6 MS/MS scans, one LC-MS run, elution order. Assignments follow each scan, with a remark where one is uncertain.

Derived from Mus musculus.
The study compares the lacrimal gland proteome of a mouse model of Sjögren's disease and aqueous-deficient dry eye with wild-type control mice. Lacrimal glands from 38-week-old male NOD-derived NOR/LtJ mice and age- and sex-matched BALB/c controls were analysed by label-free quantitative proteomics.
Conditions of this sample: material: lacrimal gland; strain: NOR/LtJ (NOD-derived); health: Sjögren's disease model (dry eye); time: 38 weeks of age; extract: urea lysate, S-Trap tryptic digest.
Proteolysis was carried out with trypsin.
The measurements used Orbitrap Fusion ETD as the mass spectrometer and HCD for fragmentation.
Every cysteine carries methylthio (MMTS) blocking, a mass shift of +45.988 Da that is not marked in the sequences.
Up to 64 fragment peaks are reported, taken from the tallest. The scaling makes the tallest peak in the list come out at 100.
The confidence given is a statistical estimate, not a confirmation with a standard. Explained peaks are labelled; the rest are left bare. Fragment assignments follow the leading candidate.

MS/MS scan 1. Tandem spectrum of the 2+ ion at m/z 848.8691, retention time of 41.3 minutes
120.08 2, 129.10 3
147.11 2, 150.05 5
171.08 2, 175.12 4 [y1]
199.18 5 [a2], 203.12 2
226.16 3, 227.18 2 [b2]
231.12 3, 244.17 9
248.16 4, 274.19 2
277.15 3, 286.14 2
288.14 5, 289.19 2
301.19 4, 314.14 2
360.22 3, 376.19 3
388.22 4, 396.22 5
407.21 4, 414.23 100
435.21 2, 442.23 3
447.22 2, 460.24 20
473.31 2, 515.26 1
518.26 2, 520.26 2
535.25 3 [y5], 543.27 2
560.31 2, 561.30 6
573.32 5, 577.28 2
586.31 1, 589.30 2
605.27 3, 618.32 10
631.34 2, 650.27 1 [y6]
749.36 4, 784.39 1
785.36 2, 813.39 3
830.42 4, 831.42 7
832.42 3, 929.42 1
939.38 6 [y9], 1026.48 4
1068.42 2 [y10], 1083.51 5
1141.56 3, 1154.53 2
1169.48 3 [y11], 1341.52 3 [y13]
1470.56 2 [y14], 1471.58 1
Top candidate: LLEGDTEGTMDGSESR
Chance of being right: 90%
PTMs: none; Species: Mus musculus; Observed mass: 1695.724 Da

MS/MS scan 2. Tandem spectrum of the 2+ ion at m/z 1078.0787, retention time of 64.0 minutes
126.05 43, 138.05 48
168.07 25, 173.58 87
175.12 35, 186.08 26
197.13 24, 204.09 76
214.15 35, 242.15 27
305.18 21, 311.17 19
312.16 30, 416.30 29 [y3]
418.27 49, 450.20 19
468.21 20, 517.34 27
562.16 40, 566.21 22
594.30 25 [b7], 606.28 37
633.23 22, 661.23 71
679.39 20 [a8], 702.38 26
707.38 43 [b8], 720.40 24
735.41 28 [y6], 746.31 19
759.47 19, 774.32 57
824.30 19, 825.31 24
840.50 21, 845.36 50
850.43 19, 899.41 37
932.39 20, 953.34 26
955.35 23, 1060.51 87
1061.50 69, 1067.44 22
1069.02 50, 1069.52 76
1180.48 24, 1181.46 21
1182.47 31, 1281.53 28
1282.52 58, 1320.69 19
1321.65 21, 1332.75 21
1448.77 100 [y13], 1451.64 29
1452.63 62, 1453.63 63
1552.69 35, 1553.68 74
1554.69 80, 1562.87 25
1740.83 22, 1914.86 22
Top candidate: AGAVGTHLPTSSLDIFGDLRK
Chance of being right: 60%
Observed mass: 2154.143 Da

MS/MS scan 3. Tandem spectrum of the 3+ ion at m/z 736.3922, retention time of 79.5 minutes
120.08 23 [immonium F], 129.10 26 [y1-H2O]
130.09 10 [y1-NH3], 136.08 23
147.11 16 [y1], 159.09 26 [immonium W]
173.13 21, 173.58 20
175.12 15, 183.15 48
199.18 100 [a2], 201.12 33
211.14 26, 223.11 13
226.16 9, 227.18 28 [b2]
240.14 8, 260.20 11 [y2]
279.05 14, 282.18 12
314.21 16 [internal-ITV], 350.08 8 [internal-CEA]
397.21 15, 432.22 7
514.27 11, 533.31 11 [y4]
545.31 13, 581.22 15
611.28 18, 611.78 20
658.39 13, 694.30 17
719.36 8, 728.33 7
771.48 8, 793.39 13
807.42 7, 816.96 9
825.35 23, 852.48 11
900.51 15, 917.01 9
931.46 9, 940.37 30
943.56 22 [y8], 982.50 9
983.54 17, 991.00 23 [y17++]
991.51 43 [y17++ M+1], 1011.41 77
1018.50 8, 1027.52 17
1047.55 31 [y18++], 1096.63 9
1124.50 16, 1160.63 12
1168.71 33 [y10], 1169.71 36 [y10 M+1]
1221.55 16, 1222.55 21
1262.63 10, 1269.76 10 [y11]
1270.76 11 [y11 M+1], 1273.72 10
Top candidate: LICEATNFTPKPITVSWLK
Chance of being right: 90%
PTMs: only the fixed ones; Species: Mus musculus; Observed mass: 2206.155 Da

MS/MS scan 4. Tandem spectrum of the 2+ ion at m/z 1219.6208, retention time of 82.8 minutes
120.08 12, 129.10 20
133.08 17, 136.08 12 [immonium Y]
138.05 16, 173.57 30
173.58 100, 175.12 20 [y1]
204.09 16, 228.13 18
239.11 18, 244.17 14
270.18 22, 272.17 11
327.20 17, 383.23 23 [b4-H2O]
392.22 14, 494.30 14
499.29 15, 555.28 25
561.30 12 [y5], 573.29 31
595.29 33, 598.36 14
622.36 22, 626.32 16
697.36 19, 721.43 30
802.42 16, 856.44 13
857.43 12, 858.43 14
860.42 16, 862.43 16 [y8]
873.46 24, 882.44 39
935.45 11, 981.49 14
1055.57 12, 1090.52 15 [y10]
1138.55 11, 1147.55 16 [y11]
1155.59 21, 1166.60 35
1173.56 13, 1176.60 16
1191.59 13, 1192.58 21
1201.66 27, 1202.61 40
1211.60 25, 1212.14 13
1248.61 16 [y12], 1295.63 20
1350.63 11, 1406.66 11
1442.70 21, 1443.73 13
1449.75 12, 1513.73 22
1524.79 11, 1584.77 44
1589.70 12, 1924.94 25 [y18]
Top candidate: LSISLPSYESLTGLDEATPTSTR
Chance of being right: 90%
PTMs: none; Species: Mus musculus; Observed mass: 2437.227 Da

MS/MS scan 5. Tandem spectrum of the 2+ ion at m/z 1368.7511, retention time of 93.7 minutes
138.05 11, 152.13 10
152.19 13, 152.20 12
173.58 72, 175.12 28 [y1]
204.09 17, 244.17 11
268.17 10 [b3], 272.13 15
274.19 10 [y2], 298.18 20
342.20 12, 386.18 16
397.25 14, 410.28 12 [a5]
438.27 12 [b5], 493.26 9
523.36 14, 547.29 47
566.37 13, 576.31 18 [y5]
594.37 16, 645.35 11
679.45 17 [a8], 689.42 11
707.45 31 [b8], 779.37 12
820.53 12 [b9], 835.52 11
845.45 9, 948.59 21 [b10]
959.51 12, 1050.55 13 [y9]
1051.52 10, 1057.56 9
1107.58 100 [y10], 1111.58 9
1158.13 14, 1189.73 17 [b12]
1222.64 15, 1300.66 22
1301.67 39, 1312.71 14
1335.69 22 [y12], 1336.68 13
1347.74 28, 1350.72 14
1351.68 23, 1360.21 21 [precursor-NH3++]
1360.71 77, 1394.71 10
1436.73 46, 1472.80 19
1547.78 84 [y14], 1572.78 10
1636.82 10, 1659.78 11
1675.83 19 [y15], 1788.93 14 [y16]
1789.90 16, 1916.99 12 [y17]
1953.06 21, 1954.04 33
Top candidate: LPGLGLGVLQLQPDLDGPYTLQSSVR
Chance of being right: 99%
PTMs: none; Observed mass: 2735.488 Da

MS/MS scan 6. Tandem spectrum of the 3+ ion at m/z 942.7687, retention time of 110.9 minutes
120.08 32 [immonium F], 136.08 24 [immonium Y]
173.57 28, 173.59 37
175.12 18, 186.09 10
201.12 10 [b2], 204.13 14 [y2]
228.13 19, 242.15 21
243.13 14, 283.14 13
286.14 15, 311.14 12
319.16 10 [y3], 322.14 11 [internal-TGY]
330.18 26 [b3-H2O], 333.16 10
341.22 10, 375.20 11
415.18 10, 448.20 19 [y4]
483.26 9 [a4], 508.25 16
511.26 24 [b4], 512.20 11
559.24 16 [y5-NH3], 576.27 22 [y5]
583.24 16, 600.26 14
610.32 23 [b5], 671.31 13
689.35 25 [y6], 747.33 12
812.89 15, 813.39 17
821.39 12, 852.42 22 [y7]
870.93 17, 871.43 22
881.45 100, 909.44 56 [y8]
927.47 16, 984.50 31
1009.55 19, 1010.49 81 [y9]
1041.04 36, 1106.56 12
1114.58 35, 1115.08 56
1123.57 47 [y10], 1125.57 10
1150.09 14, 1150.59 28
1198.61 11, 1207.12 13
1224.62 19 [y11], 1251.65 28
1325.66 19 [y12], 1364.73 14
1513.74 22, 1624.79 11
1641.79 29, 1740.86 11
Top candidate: VTFYVNENGQCSLTTITGYLQEDGK
Chance of being right: 99%
PTMs: only the fixed ones; Species: Mus musculus; Observed mass: 2825.284 Da
Likely interfering peptide: GDLENAFLNLVQCIQNKPLYFADR [z=3] - y1 175.12, b3 286.14, y4 508.25, b6 600.26, b7 747.33, y7 881.45, y8 1009.55, y10 1251.65, y11 1364.73, y12 1513.74, y13 1641.79, y14 1740.86